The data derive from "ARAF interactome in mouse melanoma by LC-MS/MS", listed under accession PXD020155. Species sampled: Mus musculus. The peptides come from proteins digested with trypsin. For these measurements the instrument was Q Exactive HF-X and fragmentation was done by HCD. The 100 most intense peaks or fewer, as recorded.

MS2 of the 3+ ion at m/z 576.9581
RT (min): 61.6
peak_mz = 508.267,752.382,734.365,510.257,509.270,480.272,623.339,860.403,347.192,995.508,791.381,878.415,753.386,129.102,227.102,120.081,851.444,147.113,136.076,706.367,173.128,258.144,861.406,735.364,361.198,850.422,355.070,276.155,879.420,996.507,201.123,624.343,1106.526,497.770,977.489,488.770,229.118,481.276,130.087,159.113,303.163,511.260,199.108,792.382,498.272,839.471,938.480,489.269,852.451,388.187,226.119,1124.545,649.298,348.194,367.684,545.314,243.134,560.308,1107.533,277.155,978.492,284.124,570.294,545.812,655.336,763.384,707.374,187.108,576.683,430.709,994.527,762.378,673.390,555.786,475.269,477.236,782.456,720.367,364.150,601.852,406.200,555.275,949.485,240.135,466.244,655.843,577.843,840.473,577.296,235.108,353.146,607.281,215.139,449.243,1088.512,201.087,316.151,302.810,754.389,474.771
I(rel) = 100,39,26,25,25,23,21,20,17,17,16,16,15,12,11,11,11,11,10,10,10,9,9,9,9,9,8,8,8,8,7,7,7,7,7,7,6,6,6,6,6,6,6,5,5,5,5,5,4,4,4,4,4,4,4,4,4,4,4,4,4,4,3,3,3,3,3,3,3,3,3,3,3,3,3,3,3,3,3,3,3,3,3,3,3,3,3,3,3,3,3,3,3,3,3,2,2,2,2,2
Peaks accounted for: {"147.113": "y(1) +K", "276.155": "y(2) +E", "347.192": "y(3) +A", "510.257": "y(4) +Y", "623.339": "y(5) +L", "752.382": "y(6) +E", "851.444": "y(7) +V", "938.480": "y(8) +S", "995.508": "y(9) +G", "1124.545": "y(10) +E", "361.198": "b(3) +RFG", "508.267": "b(4) +F", "303.163": "b(5)^2 +P", "734.365": "b(6) +E", "367.684": "b(6)^2", "791.381": "b(7) +G", "878.415": "b(8) +S", "977.489": "b(9) +V", "1106.526": "b(10) +E", "129.102": "y(1)-18", "130.087": "y(1)-17", "258.144": "y(2)-18", "860.403": "b(8)-18", "430.709": "b(8)-18^2", "1088.512": "b(10)-18", "480.272": "a(4)", "706.367": "a(6)", "763.384": "a(7)", "850.422": "a(8)", "949.485": "a(9)", "159.113": "int. SV-28", "187.108": "int. SV", "199.108": "int. PE-28", "201.087": "int. AE", "201.123": "int. VE-28", "215.139": "int. EL-28", "227.102": "int. PE", "229.118": "int. VE", "235.108": "int. YA", "243.134": "int. EL", "277.155": "int. LY", "284.124": "int. PEG", "316.151": "int. SVE", "348.194": "int. LYA", "364.150": "int. YAE", "388.187": "int. ELY-18", "406.200": "int. ELY", "477.236": "int. ELYA", "120.081": "imm. F", "136.076": "imm. Y", "481.276": "a(4) iso1", "509.270": "b(4) iso1", "511.260": "y(4) iso1", "624.343": "y(5) iso1", "707.374": "a(6) iso1", "735.364": "b(6) iso1", "753.386": "y(6) iso1", "754.389": "y(6) iso2", "792.382": "b(7) iso1", "852.451": "y(7) iso1", "861.406": "b(8)-18 iso1", "879.420": "b(8) iso1", "978.492": "b(9) iso1", "996.507": "y(9) iso1", "1107.533": "b(10) iso1"}
Top candidate: RFGFPEGSVELYAEK, very strong
Mods: none
Chemical formula: C80H117N19O24
Matched intensity: 83%
Protein match: Small ribosomal subunit protein uS3 (Rps3, P62908)
Species: Mus musculus
Precursor neutral mass: 1727.852 Da
Order not fixed by the main ion series: R1-G3
Another precursor seems to contribute: RTSPQVLGHILKPGTTESGALSLDPSHIGDLQK (6+), giving y(6) 673.390, b(7) 782.456, b(8) 839.471, y(9) 994.527